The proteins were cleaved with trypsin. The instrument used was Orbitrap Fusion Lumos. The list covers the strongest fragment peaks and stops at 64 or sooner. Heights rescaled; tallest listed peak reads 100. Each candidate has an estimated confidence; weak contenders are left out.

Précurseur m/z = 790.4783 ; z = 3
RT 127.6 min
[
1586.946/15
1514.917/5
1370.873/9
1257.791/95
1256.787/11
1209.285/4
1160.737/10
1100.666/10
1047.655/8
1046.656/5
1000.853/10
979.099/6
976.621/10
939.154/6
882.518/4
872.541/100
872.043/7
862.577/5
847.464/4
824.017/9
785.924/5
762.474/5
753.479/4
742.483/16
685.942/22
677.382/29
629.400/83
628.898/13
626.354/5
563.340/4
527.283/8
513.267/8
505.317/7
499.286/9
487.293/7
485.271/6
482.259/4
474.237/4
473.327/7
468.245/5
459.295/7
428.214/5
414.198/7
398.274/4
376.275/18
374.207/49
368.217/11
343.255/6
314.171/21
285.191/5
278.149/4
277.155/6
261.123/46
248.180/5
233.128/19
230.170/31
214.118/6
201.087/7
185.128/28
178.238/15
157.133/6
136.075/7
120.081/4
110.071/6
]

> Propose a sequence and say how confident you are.
1) IAEVGGVPYLLPLANK(+229.16)EK(+229.16) [firm]

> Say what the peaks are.
136.08	imm. Y
157.13	a(2)
185.13	b(2)
201.09	internal AE
214.12	internal VGG
230.17	whole tag
233.13	internal PY-CO
261.12	internal PY
277.16	internal YL
314.17	b(3)
374.21	internal PYL
376.28	y(1)
487.29	internal PYLL
499.29	a(6)
505.32	y(2)
527.28	b(6)
626.35	b(7)
629.40	y(7)++
685.94	y(8)++
742.48	y(9)++
753.48	internal PLANK(+229.16)
824.02	y(10)++
862.58	y(3)
872.54	y(11)++
882.52	internal PLANK(+229.16)E
976.62	y(4)
979.10	y(14)++
1047.66	y(5)
1160.74	y(6)
1257.79	y(7)
1370.87	y(8)

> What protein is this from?
Chromosome 11 open reading frame 54 (CD1H11orf54, A0ABI7XIT2), residues 42 to 59.

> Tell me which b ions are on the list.
b2, b3, b6 and b7.

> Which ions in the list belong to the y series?
y1, y2, y3, y4, y5, y6, y7, y8, y9, y10, y11 and y14.